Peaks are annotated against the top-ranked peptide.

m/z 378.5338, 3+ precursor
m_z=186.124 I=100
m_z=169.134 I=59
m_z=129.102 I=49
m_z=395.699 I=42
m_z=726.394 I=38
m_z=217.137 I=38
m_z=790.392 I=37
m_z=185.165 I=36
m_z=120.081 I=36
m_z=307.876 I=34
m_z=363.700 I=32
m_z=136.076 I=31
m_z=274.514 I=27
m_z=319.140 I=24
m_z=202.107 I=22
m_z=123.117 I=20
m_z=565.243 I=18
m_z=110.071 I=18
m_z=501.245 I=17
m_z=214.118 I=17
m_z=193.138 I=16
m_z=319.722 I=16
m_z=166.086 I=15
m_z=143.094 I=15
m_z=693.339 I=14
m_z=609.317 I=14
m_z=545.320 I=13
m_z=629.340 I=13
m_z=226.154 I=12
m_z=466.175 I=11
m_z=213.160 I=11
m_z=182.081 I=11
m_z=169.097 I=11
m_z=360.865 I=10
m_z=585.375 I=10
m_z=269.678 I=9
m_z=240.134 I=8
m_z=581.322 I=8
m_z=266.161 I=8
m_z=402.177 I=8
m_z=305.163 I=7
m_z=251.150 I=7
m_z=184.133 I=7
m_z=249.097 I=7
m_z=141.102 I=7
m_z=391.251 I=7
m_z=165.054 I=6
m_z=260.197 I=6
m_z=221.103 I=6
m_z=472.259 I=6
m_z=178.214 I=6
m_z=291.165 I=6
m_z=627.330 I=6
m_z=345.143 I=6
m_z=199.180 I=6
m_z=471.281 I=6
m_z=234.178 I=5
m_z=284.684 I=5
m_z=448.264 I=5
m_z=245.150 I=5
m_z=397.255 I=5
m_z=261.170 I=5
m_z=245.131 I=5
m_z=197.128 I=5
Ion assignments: 395.699 y6 2+; 726.394 y6-CH4SO; 790.392 y6; 185.165 a2; 363.700 y6-CH4SO 2+; 136.076 imm. Y; 319.140 y2; 565.243 y4; 110.071 imm. H; 501.245 y4-CH4SO; 693.339 y5; 609.317 internal PKVM[Oxidation]H; 629.340 y5-CH4SO; 466.175 y3; 213.160 b2; 182.081 y1; 402.177 y3-CH4SO; 472.259 internal PKVM[Oxidation]
Candidates:
* VLMPKVM[Oxidation]HY (99%)
Modifications: oxidation on M7
Molecular formula: C52H84N12O12S2
Calculated monoisotopic mass: 1132.5773 Da
Precursor mass error: +2.0 ppm
Matched intensity: 35%
Protein match: Scavenger receptor class B member 1 (SCARB1, Q8WTV0)
Taxon: Homo sapiens

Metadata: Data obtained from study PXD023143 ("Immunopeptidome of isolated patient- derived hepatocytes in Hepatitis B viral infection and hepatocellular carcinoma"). The biological source of the sample is Homo sapiens. Sample conditions: extract: HLA-I bound peptides (immunoprecipitation). Protease treatment was omitted before the peptides were measured. For these measurements the instrument was Orbitrap Fusion Lumos and fragmentation was done by HCD.